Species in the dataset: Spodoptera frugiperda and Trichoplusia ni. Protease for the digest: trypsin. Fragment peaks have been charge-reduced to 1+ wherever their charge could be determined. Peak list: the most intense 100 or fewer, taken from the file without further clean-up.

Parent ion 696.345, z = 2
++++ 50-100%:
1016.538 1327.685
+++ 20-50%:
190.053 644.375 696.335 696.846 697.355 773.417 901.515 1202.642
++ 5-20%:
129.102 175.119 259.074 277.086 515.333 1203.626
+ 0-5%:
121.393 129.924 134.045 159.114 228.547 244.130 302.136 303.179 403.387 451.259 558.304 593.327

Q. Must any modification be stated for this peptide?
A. Yes, as follows: acetylation on the N-terminus and oxidation on M1.

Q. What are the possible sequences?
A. (+42.01)-M(+15.99)SVDKEELVQR [99%]

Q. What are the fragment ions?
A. 175.119 -> y1 +R, 303.179 -> y2 +Q, 515.333 -> y4 +LV, 644.375 -> y5 +E, 773.417 -> y6 +E, 901.515 -> y7 +K, 451.259 -> y7++, 1016.538 -> y8 +D, 558.304 -> y9++ +V, 1202.642 -> y10 +S, 190.053 -> b1 +(+42.01)-M(+15.99), 277.086 -> b2 +S, 259.074 -> b2-H2O, 244.130 -> int(DK), 302.136 -> int(SVD)

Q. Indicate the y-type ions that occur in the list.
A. y1, y2, y4, y5, y6, y7, y8, y9 and y10.

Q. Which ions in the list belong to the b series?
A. b1 and b2.

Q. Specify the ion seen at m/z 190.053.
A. m/z 190.053 is labelled b1, which refers to the first residue (M), charge 1+.